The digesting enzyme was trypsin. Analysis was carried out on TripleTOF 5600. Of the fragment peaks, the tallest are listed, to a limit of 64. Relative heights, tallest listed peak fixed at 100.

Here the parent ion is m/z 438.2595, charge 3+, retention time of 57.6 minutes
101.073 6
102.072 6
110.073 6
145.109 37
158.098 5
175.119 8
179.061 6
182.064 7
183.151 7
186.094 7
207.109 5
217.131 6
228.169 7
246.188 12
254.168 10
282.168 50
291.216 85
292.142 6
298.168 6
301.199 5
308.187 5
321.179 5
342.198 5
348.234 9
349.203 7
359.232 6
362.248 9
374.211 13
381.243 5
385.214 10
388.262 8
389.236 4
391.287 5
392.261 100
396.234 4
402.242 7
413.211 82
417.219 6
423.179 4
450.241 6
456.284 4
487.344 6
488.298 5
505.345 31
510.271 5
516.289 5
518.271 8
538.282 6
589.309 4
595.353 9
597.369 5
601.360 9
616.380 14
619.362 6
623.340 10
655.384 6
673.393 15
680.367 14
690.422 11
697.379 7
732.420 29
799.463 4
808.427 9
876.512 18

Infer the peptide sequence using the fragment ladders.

Precursor: m/z 438.2595; charge: 3+; neutral mass: 1311.757 Da.

y ladder from the C-terminus, baseline water + proton = 19.018:
y1 291.216: +272.198 = K(+144.10)
y2 392.261: +101.045 = T
y3 505.345: +113.084 = L/I
y5 690.422: +185.077 = a gap, perhaps A + N, or G + Q
MH+ - last y ion: 622.34 = a gap of unknown composition

Starting from a proton (1.007), the b series reads from the N-terminus:
b1 282.168: +281.161 = H with the terminal +144.10
b2 413.211: +131.043 = M
b3 510.271: +97.060 = P
b4 623.340: +113.069 = L/I
b5 680.367: +57.027 = G
b6 808.427: +128.060 = Q
Gap between the last b ion and the whole peptide (MH+, less water): 486.33 = a gap of unknown composition

The matching sequence is (itraq4)-HMPLGQLTK(itraq4), which has a calculated mass of 1311.758 Da. The ladders do not distinguish L from I.

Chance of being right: 99%
Ions assigned: 291.22 y(1)+, 392.26 y(2)+, 505.35 y(3)+, 690.42 y(5)+, 282.17 b(1)+, 413.21 b(2)+, 207.11 b(2)++, 510.27 b(3)+, 623.34 b(4)+, 680.37 b(5)+, 808.43 b(6)+, 487.34 y(3)-H2O+, 616.38 y(4)-NH3+, 673.39 y(5)-NH3+, 254.17 a(1)+, 385.21 a(2)+, 595.35 a(4)+, 110.07 imm(H), 145.11 tag ion